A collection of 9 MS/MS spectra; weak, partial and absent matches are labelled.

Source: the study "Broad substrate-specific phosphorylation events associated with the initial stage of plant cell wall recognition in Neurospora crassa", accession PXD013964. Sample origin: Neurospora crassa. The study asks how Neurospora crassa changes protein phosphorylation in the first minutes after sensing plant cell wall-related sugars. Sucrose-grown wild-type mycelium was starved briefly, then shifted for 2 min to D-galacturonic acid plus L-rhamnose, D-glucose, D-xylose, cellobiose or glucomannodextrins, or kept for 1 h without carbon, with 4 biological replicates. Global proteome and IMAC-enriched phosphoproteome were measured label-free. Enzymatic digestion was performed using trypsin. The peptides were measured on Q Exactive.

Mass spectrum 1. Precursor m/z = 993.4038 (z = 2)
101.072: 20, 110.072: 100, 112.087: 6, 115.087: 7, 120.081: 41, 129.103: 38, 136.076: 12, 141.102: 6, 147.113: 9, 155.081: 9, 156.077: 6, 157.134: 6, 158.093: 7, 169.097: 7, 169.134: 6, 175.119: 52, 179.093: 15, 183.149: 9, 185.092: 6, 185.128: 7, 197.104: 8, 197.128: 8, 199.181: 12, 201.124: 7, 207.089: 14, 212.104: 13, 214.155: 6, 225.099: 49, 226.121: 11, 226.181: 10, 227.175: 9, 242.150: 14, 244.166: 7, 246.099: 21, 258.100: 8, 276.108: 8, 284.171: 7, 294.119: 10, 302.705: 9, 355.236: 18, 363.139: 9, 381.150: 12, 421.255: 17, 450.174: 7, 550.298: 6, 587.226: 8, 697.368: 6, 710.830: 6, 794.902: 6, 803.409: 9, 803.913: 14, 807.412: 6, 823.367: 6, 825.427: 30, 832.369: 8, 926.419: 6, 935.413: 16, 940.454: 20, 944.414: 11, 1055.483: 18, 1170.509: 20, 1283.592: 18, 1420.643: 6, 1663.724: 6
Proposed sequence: HSS(ph)SSHLDDDQFEFVR
Est. probability: 0.40
Competing matches: HSSSS(ph)HLDDDQFEFVR, 0.35; HSSS(ph)SHLDDDQFEFVR, 0.25
The site of the modification is ambiguous.
Source protein: Uncharacterized protein (NCU02972, Q1K949); Location: 724-739; Species: Neurospora crassa
Assigned peaks under the best match:
101.072: 20 (immonium Q), 110.072: 100 (immonium H), 112.087: 6 (immonium R-NH3), 115.087: 7 (?), 120.081: 41 (immonium F), 129.103: 38 (?), 136.076: 12 (?), 141.102: 6 (?), 147.113: 9 (?), 155.081: 9 (?), 156.077: 6 (?), 157.134: 6 (?), 158.093: 7 (y(1)-NH3), 169.097: 7 (?), 169.134: 6 (?), 175.119: 52 (y(1)), 179.093: 15 (?), 183.149: 9 (?), 185.092: 6 (?), 185.128: 7 (?), 197.104: 8 (a(2)), 197.128: 8 (?), 199.181: 12 (?), 201.124: 7 (?), 207.089: 14 (b(2)-H2O), 212.104: 13 (?), 214.155: 6 (?), 225.099: 49 (b(2)), 226.121: 11 (?), 226.181: 10 (?), 227.175: 9 (?), 242.150: 14 (?), 244.166: 7 (?), 246.099: 21 (?), 258.100: 8 (?), 276.108: 8 (?), 284.171: 7 (?), 294.119: 10 (b(3)-H3PO4), 302.705: 9 (?), 355.236: 18 (?), 363.139: 9 (?), 381.150: 12 (b(4)-H3PO4), 421.255: 17 (y(3)), 450.174: 7 (?), 550.298: 6 (y(4)), 587.226: 8 (?), 697.368: 6 (y(5)), 710.830: 6 (y(11)++), 794.902: 6 (?), 803.409: 9 (?), 803.913: 14 (?), 807.412: 6 (y(6)-H2O), 823.367: 6 (?), 825.427: 30 (y(6)), 832.369: 8 (y(14)-H3PO4++), 926.419: 6 (?), 935.413: 16 (?), 940.454: 20 (y(7)), 944.414: 11 (prec-H3PO4++), 1055.483: 18 (y(8)), 1170.509: 20 (y(9)), 1283.592: 18 (y(10)), 1420.643: 6 (y(11)), 1663.724: 6 (y(14)-H3PO4)

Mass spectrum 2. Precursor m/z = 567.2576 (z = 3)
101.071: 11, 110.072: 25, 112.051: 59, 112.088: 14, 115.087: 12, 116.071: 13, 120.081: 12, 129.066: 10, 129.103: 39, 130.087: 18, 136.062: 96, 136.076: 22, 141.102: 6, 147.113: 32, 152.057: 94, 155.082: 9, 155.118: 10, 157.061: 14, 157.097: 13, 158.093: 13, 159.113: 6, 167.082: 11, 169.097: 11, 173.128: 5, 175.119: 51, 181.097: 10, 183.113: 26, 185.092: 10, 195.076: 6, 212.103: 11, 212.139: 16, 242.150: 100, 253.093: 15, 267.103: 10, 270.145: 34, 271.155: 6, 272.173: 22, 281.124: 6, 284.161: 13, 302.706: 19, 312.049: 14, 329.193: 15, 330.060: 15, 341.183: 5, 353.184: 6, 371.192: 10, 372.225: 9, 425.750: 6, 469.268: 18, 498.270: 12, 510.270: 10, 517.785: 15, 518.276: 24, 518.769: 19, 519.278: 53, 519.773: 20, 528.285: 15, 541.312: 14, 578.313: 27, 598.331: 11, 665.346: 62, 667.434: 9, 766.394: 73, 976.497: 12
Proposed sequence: AGRTSALS(ph)T(ph)PGPATPR
Est. probability: 0.50
Competing matches: AGRTS(ph)ALST(ph)PGPATPR, 0.15; AGRTS(ph)ALS(ph)TPGPATPR, 0.15; AGRT(ph)SALST(ph)PGPATPR, 0.05
The site of the modification is ambiguous.
Source protein: DNA 3'-5' helicase (NCU06438, Q7RYX9); Location: 18-33; Species: Neurospora crassa
Assigned peaks under the best match:
101.071: 11 (a(2)), 110.072: 25 (?), 112.051: 59 (?), 112.088: 14 (immonium R-NH3), 115.087: 12 (?), 116.071: 13 (?), 120.081: 12 (?), 129.066: 10 (b(2)), 129.103: 39 (?), 130.087: 18 (?), 136.062: 96 (?), 136.076: 22 (?), 141.102: 6 (?), 147.113: 32 (?), 152.057: 94 (?), 155.082: 9 (?), 155.118: 10 (?), 157.061: 14 (?), 157.097: 13 (?), 158.093: 13 (y(1)-NH3), 159.113: 6 (?), 167.082: 11 (?), 169.097: 11 (?), 173.128: 5 (?), 175.119: 51 (y(1)), 181.097: 10 (?), 183.113: 26 (?), 185.092: 10 (?), 195.076: 6 (?), 212.103: 11 (?), 212.139: 16 (?), 242.150: 100 (?), 253.093: 15 (?), 267.103: 10 (?), 270.145: 34 (?), 271.155: 6 (y(5)++), 272.173: 22 (y(2)), 281.124: 6 (?), 284.161: 13 (?), 302.706: 19 (?), 312.049: 14 (?), 329.193: 15 (b(7)++), 330.060: 15 (?), 341.183: 5 (?), 353.184: 6 (?), 371.192: 10 (?), 372.225: 9 (?), 425.750: 6 (?), 469.268: 18 (?), 498.270: 12 (?), 510.270: 10 (?), 517.785: 15 (?), 518.276: 24 (?), 518.769: 19 (?), 519.278: 53 (?), 519.773: 20 (?), 528.285: 15 (?), 541.312: 14 (y(5)), 578.313: 27 (?), 598.331: 11 (y(6)), 665.346: 62 (?), 667.434: 9 (?), 766.394: 73 (?), 976.497: 12 (?)

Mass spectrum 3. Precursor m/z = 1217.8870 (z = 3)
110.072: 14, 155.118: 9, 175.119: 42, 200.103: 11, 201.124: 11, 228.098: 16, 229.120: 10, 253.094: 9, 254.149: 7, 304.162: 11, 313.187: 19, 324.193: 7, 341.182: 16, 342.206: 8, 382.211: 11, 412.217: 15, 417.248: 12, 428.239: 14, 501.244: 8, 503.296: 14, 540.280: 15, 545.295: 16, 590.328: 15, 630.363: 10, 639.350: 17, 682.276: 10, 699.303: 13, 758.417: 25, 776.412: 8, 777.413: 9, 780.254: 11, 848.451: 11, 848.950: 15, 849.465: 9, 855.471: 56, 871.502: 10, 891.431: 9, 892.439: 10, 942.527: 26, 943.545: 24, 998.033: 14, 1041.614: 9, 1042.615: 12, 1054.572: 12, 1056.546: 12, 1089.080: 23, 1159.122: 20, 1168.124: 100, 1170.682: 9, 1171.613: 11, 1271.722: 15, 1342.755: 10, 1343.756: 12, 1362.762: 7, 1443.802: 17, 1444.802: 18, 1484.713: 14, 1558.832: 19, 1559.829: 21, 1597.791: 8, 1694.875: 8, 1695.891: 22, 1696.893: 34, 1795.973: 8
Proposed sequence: QRTDT(ph)DPFGPDDSLTGSAILGGAQDNSPPASSLQR
Est. probability: 0.70
Competing matches: QRT(ph)DTDPFGPDDSLTGSAILGGAQDNSPPASSLQR, 0.10; QRTDTDPFGPDDS(ph)LTGSAILGGAQDNSPPASSLQR, 0.05
The site of the modification is ambiguous.
Assigned peaks under the best match:
110.072: 14 (?), 155.118: 9 (?), 175.119: 42 (y(1)), 200.103: 11 (?), 201.124: 11 (?), 228.098: 16 (?), 229.120: 10 (?), 253.094: 9 (?), 254.149: 7 (?), 304.162: 11 (?), 313.187: 19 (?), 324.193: 7 (?), 341.182: 16 (?), 342.206: 8 (?), 382.211: 11 (?), 412.217: 15 (?), 417.248: 12 (?), 428.239: 14 (y(8)++), 501.244: 8 (b(4)), 503.296: 14 (y(4)), 540.280: 15 (?), 545.295: 16 (?), 590.328: 15 (y(5)), 630.363: 10 (?), 639.350: 17 (?), 682.276: 10 (?), 699.303: 13 (b(6)-H3PO4), 758.417: 25 (y(7)), 776.412: 8 (?), 777.413: 9 (?), 780.254: 11 (b(6)-NH3), 848.451: 11 (?), 848.950: 15 (?), 849.465: 9 (?), 855.471: 56 (y(8)), 871.502: 10 (?), 891.431: 9 (?), 892.439: 10 (?), 942.527: 26 (?), 943.545: 24 (?), 998.033: 14 (?), 1041.614: 9 (?), 1042.615: 12 (?), 1054.572: 12 (?), 1056.546: 12 (y(10)), 1089.080: 23 (?), 1159.122: 20 (?), 1168.124: 100 (?), 1170.682: 9 (?), 1171.613: 11 (?), 1271.722: 15 (?), 1342.755: 10 (?), 1343.756: 12 (?), 1362.762: 7 (?), 1443.802: 17 (?), 1444.802: 18 (?), 1484.713: 14 (y(15)), 1558.832: 19 (?), 1559.829: 21 (?), 1597.791: 8 (y(16)), 1694.875: 8 (?), 1695.891: 22 (?), 1696.893: 34 (?), 1795.973: 8 (?)

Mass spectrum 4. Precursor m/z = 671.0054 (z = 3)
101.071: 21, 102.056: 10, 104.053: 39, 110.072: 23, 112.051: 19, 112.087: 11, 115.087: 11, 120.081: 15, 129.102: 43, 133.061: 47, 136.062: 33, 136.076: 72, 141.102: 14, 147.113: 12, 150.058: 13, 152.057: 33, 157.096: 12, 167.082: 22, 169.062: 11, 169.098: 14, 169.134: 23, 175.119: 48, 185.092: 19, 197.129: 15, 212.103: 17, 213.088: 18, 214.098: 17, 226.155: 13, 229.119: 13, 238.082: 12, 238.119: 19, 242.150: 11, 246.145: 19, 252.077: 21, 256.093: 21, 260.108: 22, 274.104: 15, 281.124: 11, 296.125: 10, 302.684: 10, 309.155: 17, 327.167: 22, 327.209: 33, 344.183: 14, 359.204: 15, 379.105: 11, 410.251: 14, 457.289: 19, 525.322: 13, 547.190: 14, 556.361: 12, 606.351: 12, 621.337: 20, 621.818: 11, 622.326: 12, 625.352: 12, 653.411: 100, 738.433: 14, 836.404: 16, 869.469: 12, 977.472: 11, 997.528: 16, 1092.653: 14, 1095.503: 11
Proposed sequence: EGSVPNS(ph)PAPSAALPVGRPK
Est. probability: 0.85
Source protein: Translation initiation factor 4B (NCU00457, Q7RXY7); Location: 305-324; Species: Neurospora crassa; Stretches of unproven order: E1-S3, V4-A9, P10-L14, G17-P19
Assigned peaks:
101.071: 21 (?), 102.056: 10 (a(1)), 104.053: 39 (?), 110.072: 23 (?), 112.051: 19 (?), 112.087: 11 (immonium R-NH3), 115.087: 11 (?), 120.081: 15 (?), 129.102: 43 (y(1)-H2O), 133.061: 47 (?), 136.062: 33 (?), 136.076: 72 (?), 141.102: 14 (?), 147.113: 12 (y(1)), 150.058: 13 (?), 152.057: 33 (?), 157.096: 12 (?), 167.082: 22 (?), 169.062: 11 (b(2)-H2O), 169.098: 14 (?), 169.134: 23 (?), 175.119: 48 (?), 185.092: 19 (?), 197.129: 15 (?), 212.103: 17 (?), 213.088: 18 (?), 214.098: 17 (?), 226.155: 13 (y(2)-H2O), 229.119: 13 (?), 238.082: 12 (?), 238.119: 19 (?), 242.150: 11 (?), 246.145: 19 (?), 252.077: 21 (?), 256.093: 21 (b(3)-H2O), 260.108: 22 (?), 274.104: 15 (b(3)), 281.124: 11 (?), 296.125: 10 (?), 302.684: 10 (?), 309.155: 17 (?), 327.167: 22 (int APSA), 327.209: 33 (y(6)++), 344.183: 14 (?), 359.204: 15 (?), 379.105: 11 (int PNS(ph)), 410.251: 14 (int PVGR), 457.289: 19 (y(4)), 525.322: 13 (?), 547.190: 14 (int PNS(ph)PA), 556.361: 12 (y(5)), 606.351: 12 (?), 621.337: 20 (?), 621.818: 11 (?), 622.326: 12 (?), 625.352: 12 (?), 653.411: 100 (y(6)), 738.433: 14 (?), 836.404: 16 (?), 869.469: 12 (?), 977.472: 11 (?), 997.528: 16 (?), 1092.653: 14 (y(11)), 1095.503: 11 (?)

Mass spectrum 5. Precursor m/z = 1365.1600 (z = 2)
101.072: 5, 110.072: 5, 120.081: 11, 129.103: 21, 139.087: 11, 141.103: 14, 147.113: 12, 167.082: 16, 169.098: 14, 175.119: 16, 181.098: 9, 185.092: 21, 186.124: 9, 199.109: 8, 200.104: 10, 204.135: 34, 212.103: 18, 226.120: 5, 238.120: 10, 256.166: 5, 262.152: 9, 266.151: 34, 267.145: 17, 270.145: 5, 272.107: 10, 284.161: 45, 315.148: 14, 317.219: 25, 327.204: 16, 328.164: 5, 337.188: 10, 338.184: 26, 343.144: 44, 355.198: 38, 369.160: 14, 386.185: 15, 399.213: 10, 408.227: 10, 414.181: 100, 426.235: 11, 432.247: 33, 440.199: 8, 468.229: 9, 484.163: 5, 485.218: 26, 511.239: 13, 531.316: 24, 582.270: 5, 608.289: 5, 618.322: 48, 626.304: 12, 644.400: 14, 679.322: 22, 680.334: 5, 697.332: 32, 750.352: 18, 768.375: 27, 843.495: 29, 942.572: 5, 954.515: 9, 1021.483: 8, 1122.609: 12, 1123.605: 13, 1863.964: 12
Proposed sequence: AAS(ph)MAPSVAPTFSTTDTAVAQIVDIGK
Est. probability: 0.80
Competing matches: AASMAPS(ph)VAPTFSTTDTAVAQIVDIGK, 0.05
The site of the modification is ambiguous.
Source protein: Uncharacterized protein (NCU07747, Q7S1T1); Location: 30-56; Species: Neurospora crassa
Assigned peaks under the best match:
101.072: 5 (immonium Q), 110.072: 5 (?), 120.081: 11 (immonium F), 129.103: 21 (y(1)-H2O), 139.087: 11 (?), 141.103: 14 (?), 147.113: 12 (y(1)), 167.082: 16 (?), 169.098: 14 (?), 175.119: 16 (?), 181.098: 9 (?), 185.092: 21 (?), 186.124: 9 (y(2)-H2O), 199.109: 8 (?), 200.104: 10 (?), 204.135: 34 (y(2)), 212.103: 18 (b(3)-H3PO4), 226.120: 5 (?), 238.120: 10 (?), 256.166: 5 (?), 262.152: 9 (?), 266.151: 34 (int PSV-H2O), 267.145: 17 (?), 270.145: 5 (int APT), 272.107: 10 (?), 284.161: 45 (int PSV), 315.148: 14 (?), 317.219: 25 (y(3)), 327.204: 16 (?), 328.164: 5 (?), 337.188: 10 (?), 338.184: 26 (?), 343.144: 44 (b(4)-H3PO4), 355.198: 38 (int APSV), 369.160: 14 (?), 386.185: 15 (?), 399.213: 10 (?), 408.227: 10 (?), 414.181: 100 (b(5)-H3PO4), 426.235: 11 (?), 432.247: 33 (y(4)), 440.199: 8 (?), 468.229: 9 (?), 484.163: 5 (?), 485.218: 26 (?), 511.239: 13 (b(6)-H3PO4), 531.316: 24 (y(5)), 582.270: 5 (?), 608.289: 5 (?), 618.322: 48 (?), 626.304: 12 (?), 644.400: 14 (y(6)), 679.322: 22 (?), 680.334: 5 (?), 697.332: 32 (b(8)-H3PO4), 750.352: 18 (?), 768.375: 27 (b(9)-H3PO4), 843.495: 29 (y(8)), 942.572: 5 (y(9)), 954.515: 9 (?), 1021.483: 8 (?), 1122.609: 12 (?), 1123.605: 13 (?), 1863.964: 12 (y(18))

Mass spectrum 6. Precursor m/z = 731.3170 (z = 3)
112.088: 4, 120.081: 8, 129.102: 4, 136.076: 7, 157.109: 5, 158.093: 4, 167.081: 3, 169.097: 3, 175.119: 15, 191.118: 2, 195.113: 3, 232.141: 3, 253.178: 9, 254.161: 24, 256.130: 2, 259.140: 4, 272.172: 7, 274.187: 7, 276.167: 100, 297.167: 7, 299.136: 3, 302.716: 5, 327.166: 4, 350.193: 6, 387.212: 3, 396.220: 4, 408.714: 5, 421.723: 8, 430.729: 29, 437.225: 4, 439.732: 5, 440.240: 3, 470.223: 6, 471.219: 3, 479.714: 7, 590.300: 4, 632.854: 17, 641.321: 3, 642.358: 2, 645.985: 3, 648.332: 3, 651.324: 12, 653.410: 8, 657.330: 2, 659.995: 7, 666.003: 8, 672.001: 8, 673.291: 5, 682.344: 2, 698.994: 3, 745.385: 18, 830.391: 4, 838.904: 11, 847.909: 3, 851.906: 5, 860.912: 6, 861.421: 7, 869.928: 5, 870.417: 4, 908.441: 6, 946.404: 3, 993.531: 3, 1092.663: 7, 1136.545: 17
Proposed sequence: RPNS(ph)RPTS(ph)PMYPGSLDTR
Est. probability: 0.95
Source protein: Triacylglycerol lipase (NCU02148, Q7SER8); Location: 552-569; Species: Neurospora crassa; Stretches of unproven order: R1-P2, N3-S8, P9-M10, G13-D16
Assigned peaks:
112.088: 4 (immonium R-NH3), 120.081: 8 (?), 129.102: 4 (?), 136.076: 7 (immonium Y), 157.109: 5 (y(1)-H2O), 158.093: 4 (y(1)-NH3), 167.081: 3 (?), 169.097: 3 (?), 175.119: 15 (y(1)), 191.118: 2 (?), 195.113: 3 (?), 232.141: 3 (?), 253.178: 9 (?), 254.161: 24 (b(2)), 256.130: 2 (?), 259.140: 4 (y(2)-NH3), 272.172: 7 (?), 274.187: 7 (?), 276.167: 100 (y(2)), 297.167: 7 (b(5)-H3PO4++), 299.136: 3 (?), 302.716: 5 (?), 327.166: 4 (?), 350.193: 6 (b(3)-H2O), 387.212: 3 (?), 396.220: 4 (b(7)-H3PO4++), 408.714: 5 (?), 421.723: 8 (?), 430.729: 29 (?), 437.225: 4 (b(4)-H3PO4), 439.732: 5 (?), 440.240: 3 (?), 470.223: 6 (int PGSLD), 471.219: 3 (?), 479.714: 7 (b(8)-H3PO4++), 590.300: 4 (?), 632.854: 17 (?), 641.321: 3 (?), 642.358: 2 (?), 645.985: 3 (?), 648.332: 3 (y(6)), 651.324: 12 (?), 653.410: 8 (?), 657.330: 2 (?), 659.995: 7 (?), 666.003: 8 (?), 672.001: 8 (?), 673.291: 5 (b(5)-H2O), 682.344: 2 (?), 698.994: 3 (?), 745.385: 18 (y(7)), 830.391: 4 (?), 838.904: 11 (?), 847.909: 3 (?), 851.906: 5 (?), 860.912: 6 (?), 861.421: 7 (?), 869.928: 5 (?), 870.417: 4 (?), 908.441: 6 (y(8)), 946.404: 3 (?), 993.531: 3 (?), 1092.663: 7 (?), 1136.545: 17 (y(10))

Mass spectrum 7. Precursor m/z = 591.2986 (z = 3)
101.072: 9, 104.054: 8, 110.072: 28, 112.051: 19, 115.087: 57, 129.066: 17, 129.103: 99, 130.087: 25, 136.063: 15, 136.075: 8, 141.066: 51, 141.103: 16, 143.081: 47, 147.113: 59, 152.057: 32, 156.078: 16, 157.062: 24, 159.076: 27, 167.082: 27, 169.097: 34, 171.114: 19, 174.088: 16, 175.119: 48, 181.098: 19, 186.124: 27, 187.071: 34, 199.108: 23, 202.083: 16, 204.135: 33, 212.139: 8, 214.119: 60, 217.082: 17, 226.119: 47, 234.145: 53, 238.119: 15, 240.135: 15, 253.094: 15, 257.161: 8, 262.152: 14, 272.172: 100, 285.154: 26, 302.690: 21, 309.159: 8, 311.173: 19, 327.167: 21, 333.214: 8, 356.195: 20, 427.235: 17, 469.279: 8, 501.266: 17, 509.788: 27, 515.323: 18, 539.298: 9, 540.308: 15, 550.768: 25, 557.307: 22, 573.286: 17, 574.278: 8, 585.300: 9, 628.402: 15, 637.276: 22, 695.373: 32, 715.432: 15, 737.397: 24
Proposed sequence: AAAAAALAPQT(ph)PTPSTPR
Est. probability: 0.45
Competing matches: AAAAAALAPQTPT(ph)PSTPR, 0.40; AAAAAALAPQTPTPST(ph)PR, 0.10
The site of the modification is ambiguous.
Source protein: Kinesin-like protein KIF22 (NCU05028, Q7RX60); Location: 558-575; Species: Neurospora crassa
Assigned peaks under the best match:
101.072: 9 (immonium Q), 104.054: 8 (?), 110.072: 28 (?), 112.051: 19 (?), 115.087: 57 (a(2)), 129.066: 17 (?), 129.103: 99 (?), 130.087: 25 (?), 136.063: 15 (?), 136.075: 8 (?), 141.066: 51 (?), 141.103: 16 (?), 143.081: 47 (b(2)), 147.113: 59 (?), 152.057: 32 (?), 156.078: 16 (?), 157.062: 24 (?), 159.076: 27 (?), 167.082: 27 (?), 169.097: 34 (?), 171.114: 19 (?), 174.088: 16 (?), 175.119: 48 (y(1)), 181.098: 19 (?), 186.124: 27 (a(3)), 187.071: 34 (?), 199.108: 23 (?), 202.083: 16 (?), 204.135: 33 (?), 212.139: 8 (?), 214.119: 60 (b(3)), 217.082: 17 (?), 226.119: 47 (?), 234.145: 53 (?), 238.119: 15 (?), 240.135: 15 (?), 253.094: 15 (?), 257.161: 8 (a(4)), 262.152: 14 (?), 272.172: 100 (y(2)), 285.154: 26 (b(4)), 302.690: 21 (?), 309.159: 8 (?), 311.173: 19 (?), 327.167: 21 (?), 333.214: 8 (?), 356.195: 20 (b(5)), 427.235: 17 (b(6)), 469.279: 8 (?), 501.266: 17 (?), 509.788: 27 (?), 515.323: 18 (?), 539.298: 9 (y(5)-H2O), 540.308: 15 (b(7)), 550.768: 25 (?), 557.307: 22 (y(5)), 573.286: 17 (?), 574.278: 8 (?), 585.300: 9 (prec-H2O+++), 628.402: 15 (?), 637.276: 22 (?), 695.373: 32 (y(14)-H3PO4++), 715.432: 15 (?), 737.397: 24 (y(7)-H2O)

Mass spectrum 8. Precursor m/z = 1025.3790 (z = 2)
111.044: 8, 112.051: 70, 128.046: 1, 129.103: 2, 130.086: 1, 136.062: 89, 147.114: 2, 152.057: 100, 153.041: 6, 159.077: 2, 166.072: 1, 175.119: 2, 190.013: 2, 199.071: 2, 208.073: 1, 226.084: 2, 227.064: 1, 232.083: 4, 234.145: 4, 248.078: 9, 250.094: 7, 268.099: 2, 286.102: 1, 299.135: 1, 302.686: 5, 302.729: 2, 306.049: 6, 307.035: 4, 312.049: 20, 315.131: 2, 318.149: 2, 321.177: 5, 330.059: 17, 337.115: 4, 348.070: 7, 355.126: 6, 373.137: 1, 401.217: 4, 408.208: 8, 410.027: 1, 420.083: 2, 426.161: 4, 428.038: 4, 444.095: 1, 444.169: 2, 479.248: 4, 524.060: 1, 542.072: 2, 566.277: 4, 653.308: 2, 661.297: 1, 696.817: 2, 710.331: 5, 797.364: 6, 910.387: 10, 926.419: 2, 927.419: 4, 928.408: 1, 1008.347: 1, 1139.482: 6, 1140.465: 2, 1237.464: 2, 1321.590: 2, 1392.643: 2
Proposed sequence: ES(ph)SSAASIS(ph)GSESGSSASSSK
Est. probability: 0.15
Competing matches: ES(ph)SSAASISGS(ph)ESGSSASSSK, 0.15; ESSS(ph)AASIS(ph)GSESGSSASSSK, 0.10; ESS(ph)SAASIS(ph)GSESGSSASSSK, 0.10
The site of the modification is ambiguous.
Assigned peaks under the best match:
111.044: 8 (?), 112.051: 70 (?), 128.046: 1 (?), 129.103: 2 (y(1)-H2O), 130.086: 1 (y(1)-NH3), 136.062: 89 (?), 147.114: 2 (y(1)), 152.057: 100 (?), 153.041: 6 (?), 159.077: 2 (?), 166.072: 1 (?), 175.119: 2 (?), 190.013: 2 (?), 199.071: 2 (b(2)-H3PO4), 208.073: 1 (?), 226.084: 2 (?), 227.064: 1 (?), 232.083: 4 (?), 234.145: 4 (y(2)), 248.078: 9 (?), 250.094: 7 (?), 268.099: 2 (?), 286.102: 1 (b(3)-H3PO4), 299.135: 1 (?), 302.686: 5 (?), 302.729: 2 (?), 306.049: 6 (?), 307.035: 4 (?), 312.049: 20 (?), 315.131: 2 (?), 318.149: 2 (?), 321.177: 5 (y(3)), 330.059: 17 (?), 337.115: 4 (?), 348.070: 7 (?), 355.126: 6 (?), 373.137: 1 (b(4)-H3PO4), 401.217: 4 (?), 408.208: 8 (y(4)), 410.027: 1 (?), 420.083: 2 (?), 426.161: 4 (?), 428.038: 4 (?), 444.095: 1 (?), 444.169: 2 (b(5)-H3PO4), 479.248: 4 (y(5)), 524.060: 1 (?), 542.072: 2 (?), 566.277: 4 (y(6)), 653.308: 2 (y(7)), 661.297: 1 (?), 696.817: 2 (?), 710.331: 5 (y(8)), 797.364: 6 (y(9)), 910.387: 10 (?), 926.419: 2 (y(10)), 927.419: 4 (?), 928.408: 1 (?), 1008.347: 1 (?), 1139.482: 6 (y(13)-H3PO4), 1140.465: 2 (?), 1237.464: 2 (y(13)), 1321.590: 2 (?), 1392.643: 2 (?)

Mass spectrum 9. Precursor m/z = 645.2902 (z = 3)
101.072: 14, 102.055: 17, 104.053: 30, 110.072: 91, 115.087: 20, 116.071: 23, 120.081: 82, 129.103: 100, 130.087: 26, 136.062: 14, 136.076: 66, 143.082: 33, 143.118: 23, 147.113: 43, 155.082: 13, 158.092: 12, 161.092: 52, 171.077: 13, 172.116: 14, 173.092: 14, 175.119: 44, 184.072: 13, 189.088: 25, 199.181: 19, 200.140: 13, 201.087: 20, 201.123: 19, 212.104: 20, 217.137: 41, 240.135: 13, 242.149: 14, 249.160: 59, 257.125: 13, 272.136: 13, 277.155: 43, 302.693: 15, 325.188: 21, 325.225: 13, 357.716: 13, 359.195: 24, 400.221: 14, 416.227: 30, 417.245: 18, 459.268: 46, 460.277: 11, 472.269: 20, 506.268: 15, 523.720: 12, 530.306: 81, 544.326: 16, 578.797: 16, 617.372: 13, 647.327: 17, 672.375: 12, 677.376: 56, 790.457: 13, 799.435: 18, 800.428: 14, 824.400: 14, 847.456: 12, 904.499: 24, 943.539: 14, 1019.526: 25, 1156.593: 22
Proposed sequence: TSGS(ph)DIHHDNLFAGINR
Est. probability: 0.90
Competing matches: TS(ph)GSDIHHDNLFAGINR, 0.05
The site of the modification is ambiguous.
Source protein: Uncharacterized protein (NCU09370, V5IQW5); Location: 63-79; Species: Neurospora crassa; Stretches of unproven order: T1-S2, G3-I6, G14-N16
Assigned peaks under the best match:
101.072: 14 (?), 102.055: 17 (?), 104.053: 30 (?), 110.072: 91 (immonium H), 115.087: 20 (?), 116.071: 23 (?), 120.081: 82 (immonium F), 129.103: 100 (?), 130.087: 26 (?), 136.062: 14 (?), 136.076: 66 (?), 143.082: 33 (?), 143.118: 23 (?), 147.113: 43 (?), 155.082: 13 (?), 158.092: 12 (y(1)-NH3), 161.092: 52 (a(2)), 171.077: 13 (b(2)-H2O), 172.116: 14 (?), 173.092: 14 (?), 175.119: 44 (y(1)), 184.072: 13 (?), 189.088: 25 (b(2)), 199.181: 19 (?), 200.140: 13 (?), 201.087: 20 (?), 201.123: 19 (?), 212.104: 20 (?), 217.137: 41 (?), 240.135: 13 (?), 242.149: 14 (int AGI), 249.160: 59 (?), 257.125: 13 (?), 272.136: 13 (y(2)-NH3), 277.155: 43 (?), 302.693: 15 (?), 325.188: 21 (?), 325.225: 13 (?), 357.716: 13 (?), 359.195: 24 (?), 400.221: 14 (?), 416.227: 30 (?), 417.245: 18 (?), 459.268: 46 (y(4)), 460.277: 11 (?), 472.269: 20 (?), 506.268: 15 (?), 523.720: 12 (b(10)-H3PO4++), 530.306: 81 (y(5)), 544.326: 16 (?), 578.797: 16 (y(10)++), 617.372: 13 (?), 647.327: 17 (y(11)++), 672.375: 12 (?), 677.376: 56 (y(6)), 790.457: 13 (y(7)), 799.435: 18 (?), 800.428: 14 (?), 824.400: 14 (y(15)-H3PO4++), 847.456: 12 (?), 904.499: 24 (y(8)), 943.539: 14 (?), 1019.526: 25 (y(9)), 1156.593: 22 (y(10))